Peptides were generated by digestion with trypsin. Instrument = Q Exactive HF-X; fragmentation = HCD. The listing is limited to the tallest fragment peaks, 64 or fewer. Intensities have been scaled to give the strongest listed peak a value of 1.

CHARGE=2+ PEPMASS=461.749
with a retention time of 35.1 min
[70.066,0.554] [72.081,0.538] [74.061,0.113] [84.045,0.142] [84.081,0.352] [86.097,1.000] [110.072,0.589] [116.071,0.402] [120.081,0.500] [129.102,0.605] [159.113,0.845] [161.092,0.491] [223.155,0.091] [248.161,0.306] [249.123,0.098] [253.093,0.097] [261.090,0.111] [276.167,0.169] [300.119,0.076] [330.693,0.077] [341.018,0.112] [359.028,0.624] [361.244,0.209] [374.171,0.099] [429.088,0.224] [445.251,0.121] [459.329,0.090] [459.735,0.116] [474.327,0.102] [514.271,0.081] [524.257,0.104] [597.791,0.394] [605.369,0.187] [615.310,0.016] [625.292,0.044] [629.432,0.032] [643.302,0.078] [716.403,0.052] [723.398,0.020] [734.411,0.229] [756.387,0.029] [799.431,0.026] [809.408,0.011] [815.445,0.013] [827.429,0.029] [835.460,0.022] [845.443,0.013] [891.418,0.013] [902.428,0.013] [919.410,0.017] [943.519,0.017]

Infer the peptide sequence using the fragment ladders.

The precursor appears at m/z 461.749 with charge 2+; its neutral mass is 921.483 Da.

We read the y series from the C-terminus, starting from water plus a proton (19.018):
y2 248.161: +229.143 = possibly K + T
y3 361.244: +113.083 = L/I
y4 474.327: +113.083 = L/I
y5 605.369: +131.042 = M
y6 734.411: +129.042 = E
y7 835.460: +101.049 = T
Between the last y ion and the whole peptide (MH+): 87.03 = S

Combined: STEMLL[229.143 Da]. These steps give only the mass of each gap. L = Leu or Ile.

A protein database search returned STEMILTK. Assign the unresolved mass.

TK weighs 229.143, for the gap of 229.143.
Total: 921.484 Da calculated, 921.483 Da from the precursor.

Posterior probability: 0.99
Peak identities: 86.097 is immonium L/I; 129.102 is y1-H2O; 161.092 is a2; 84.081 is immonium K-NH3; 248.161 is y2; 734.411 is y6; 361.244 is y3; 605.369 is y5; 84.045 is immonium E-H2O; 74.061 is immonium T; 474.327 is y4; 300.119 is b3-H2O; 716.403 is y6-H2O; 835.460 is y7